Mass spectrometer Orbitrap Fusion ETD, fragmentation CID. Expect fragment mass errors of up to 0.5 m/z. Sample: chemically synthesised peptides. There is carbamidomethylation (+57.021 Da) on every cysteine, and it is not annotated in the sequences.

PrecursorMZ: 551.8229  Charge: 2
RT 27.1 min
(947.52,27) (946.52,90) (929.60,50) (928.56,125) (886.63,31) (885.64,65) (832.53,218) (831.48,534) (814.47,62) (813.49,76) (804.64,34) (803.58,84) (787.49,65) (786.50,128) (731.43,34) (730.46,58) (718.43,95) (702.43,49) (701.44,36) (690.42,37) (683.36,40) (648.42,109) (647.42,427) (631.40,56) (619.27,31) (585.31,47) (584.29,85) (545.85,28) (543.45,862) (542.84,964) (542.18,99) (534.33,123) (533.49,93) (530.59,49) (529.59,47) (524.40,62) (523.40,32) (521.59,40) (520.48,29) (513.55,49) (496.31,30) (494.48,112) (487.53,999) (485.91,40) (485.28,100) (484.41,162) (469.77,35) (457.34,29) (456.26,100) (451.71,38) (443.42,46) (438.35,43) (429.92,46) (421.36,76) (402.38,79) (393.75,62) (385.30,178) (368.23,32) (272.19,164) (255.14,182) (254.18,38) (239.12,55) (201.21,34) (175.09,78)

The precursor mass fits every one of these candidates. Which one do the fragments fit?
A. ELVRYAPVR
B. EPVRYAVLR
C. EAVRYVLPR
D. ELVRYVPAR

(C)
b and y ion matches: 3 for A, 4 for B, 15 for C and 3 for D.

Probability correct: 99%
Annotated peaks:
mz,ion
175.09,y1
385.30,y3
484.41,y4
647.42,y5
803.58,y6
487.53,y8^2+
201.21,b2
456.26,b4
619.27,b5
718.43,b6
831.48,b7
928.56,b8
254.18,y2-18
255.14,y2-17
368.23,y3-17
786.50,y6-17
885.64,y7-17
438.35,b4-18
701.44,b6-17
813.49,b7-18
690.42,a6
272.19,y2 or a3
542.84,prec-18^2+
457.34,b4 13C
648.42,y5 13C
787.49,y6-17 13C
804.64,y6 13C
832.53,b7 13C
886.63,y7-17 13C
929.60,b8 13C